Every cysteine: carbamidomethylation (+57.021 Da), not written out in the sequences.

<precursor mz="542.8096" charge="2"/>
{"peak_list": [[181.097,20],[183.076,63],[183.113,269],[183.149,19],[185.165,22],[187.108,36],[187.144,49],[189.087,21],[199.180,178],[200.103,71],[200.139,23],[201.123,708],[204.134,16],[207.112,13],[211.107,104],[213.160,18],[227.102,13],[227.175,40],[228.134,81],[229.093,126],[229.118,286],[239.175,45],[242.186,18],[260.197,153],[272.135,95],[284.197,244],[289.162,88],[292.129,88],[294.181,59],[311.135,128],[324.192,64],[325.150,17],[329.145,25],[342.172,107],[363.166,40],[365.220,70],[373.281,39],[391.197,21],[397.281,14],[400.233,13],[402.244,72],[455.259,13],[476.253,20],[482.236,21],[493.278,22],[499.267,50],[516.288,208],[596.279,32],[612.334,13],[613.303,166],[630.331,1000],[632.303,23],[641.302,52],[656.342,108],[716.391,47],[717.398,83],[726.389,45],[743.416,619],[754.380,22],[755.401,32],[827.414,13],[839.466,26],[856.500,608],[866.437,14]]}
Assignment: EVLINNINR (confidence 0.99)
Modified residues: none
Monoisotopic mass: 1083.6037 Da
Share of listed intensity explained: 68%
Cleavages seen: 6 of 8
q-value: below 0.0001
From protein: Eukaryotic translation initiation factor 2 subunit 1 (EIF2S1, P05198)
Protein positions: 174-182
Residues whose order the peaks leave open: E1-V2, N8-R9
Peak assignments:
| m/z | ion |
|---|---|
| 289.162 | y2 |
| 402.244 | y3 |
| 516.288 | y4 |
| 630.331 | y5 |
| 743.416 | y6 |
| 856.500 | y7 |
| 229.118 | b2 |
| 272.135 | y2-NH3 |
| 499.267 | y4-NH3 |
| 613.303 | y5-NH3 |
| 726.389 | y6-NH3 |
| 839.466 | y7-NH3 |
| 211.107 | b2-H2O |
| 324.192 | b3-H2O |
| 201.123 | a2 |
| 185.165 | int(VL-CO) |
| 199.180 | int(LI-CO) |
| 200.139 | int(IN-CO) |
| 213.160 | int(VL) |
| 227.175 | int(LI) |
| 228.134 | int(IN) |
| 229.093 | int(NN) |
| 455.259 | int(LINN) |

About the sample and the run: organism=Homo sapiens. Recorded for this sample: strain: SupT1; material: whole-cell lysate; dataset: whole-cell proteome. The sample was digested using trypsin. Data were collected on Q Exactive. Processing: isotope clusters collapsed and converted to charge 1; other peaks left as measured.